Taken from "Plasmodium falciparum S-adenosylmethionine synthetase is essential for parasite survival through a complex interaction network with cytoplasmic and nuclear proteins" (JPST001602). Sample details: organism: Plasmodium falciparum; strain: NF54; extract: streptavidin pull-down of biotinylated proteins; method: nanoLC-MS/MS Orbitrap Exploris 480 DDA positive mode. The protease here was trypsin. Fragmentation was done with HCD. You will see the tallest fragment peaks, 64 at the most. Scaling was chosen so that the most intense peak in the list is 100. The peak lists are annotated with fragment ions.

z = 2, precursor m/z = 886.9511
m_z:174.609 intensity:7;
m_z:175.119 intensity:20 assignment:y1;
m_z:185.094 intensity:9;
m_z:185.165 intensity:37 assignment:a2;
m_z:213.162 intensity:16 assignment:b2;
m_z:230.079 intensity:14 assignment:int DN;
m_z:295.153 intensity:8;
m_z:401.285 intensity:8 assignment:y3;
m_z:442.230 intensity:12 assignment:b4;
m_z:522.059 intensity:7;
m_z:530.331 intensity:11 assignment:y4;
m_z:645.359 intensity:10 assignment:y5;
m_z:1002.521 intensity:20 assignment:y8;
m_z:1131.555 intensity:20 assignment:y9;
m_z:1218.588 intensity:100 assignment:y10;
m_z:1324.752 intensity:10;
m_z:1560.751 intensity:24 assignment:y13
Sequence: LVDNISEDEIDELIR (99%)
Mods: none
Formula: C75H125N19O30
Stretches of unproven order: L1-V2, D3-N4, D8-I10